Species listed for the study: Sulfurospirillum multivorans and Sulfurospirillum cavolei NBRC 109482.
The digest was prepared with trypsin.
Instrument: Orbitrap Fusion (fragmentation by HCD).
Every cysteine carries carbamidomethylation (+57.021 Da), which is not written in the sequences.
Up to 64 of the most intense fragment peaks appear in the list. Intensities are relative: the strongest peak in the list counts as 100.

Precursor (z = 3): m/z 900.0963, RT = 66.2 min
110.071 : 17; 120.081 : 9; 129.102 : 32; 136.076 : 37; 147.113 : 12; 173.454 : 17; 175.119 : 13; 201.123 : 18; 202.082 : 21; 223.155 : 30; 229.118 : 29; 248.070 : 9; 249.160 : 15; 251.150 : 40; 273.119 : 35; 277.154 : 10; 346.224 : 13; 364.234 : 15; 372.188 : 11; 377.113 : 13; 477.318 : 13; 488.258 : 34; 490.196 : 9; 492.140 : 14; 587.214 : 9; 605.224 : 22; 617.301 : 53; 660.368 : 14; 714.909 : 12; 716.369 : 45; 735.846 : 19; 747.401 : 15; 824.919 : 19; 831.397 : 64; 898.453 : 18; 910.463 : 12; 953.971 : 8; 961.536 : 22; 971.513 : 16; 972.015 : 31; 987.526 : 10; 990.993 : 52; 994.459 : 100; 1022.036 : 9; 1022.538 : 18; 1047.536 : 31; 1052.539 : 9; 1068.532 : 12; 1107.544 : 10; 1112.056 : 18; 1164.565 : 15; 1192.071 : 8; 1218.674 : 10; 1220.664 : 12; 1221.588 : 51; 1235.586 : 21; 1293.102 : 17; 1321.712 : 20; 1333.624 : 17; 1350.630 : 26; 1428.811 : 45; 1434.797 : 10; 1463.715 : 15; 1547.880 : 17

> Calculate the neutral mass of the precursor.
In daltons, 2697.267, from (m/z − 1.00728) × 3.

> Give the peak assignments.
ion	m/z
Imm-F	120.081
Imm-Y	136.076
y(1)	175.119
a(2)	201.123
b(2)	229.118
int SC	248.070
int IY-CO	249.160
int IY	277.154
int SCE	377.113
y(4)	488.258
int SCEL	490.196
int DSCE	492.140
b(5)-H2O	587.214
b(5)	605.224
y(5)	617.301
y(6)	716.369
y(15)++	824.919
y(7)	831.397
y(16)++	898.453
y(17)-NH3++	953.971
y(18)++	990.993
y(8)	994.459
y(19)++	1047.536
y(9)	1107.544
y(20)++	1112.056
y(10)	1164.565
y(21)++	1192.071
y(11)	1221.588
y(23)++	1293.102
y(12)	1350.630
y(13)	1463.715

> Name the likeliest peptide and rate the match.
IDSCELGQFGKLEGGIYDVEAQNR
Match probability: 99%
Probable second peptide in the scan: NSAVPIGTVPIYQALEK, charge 2, m/z 900.50; its peaks: y(1) 147.113, b(2) 202.082, b(3) 273.119, b(4) 372.188, y(8) 961.536, y(11) 1218.674, y(13) 1428.811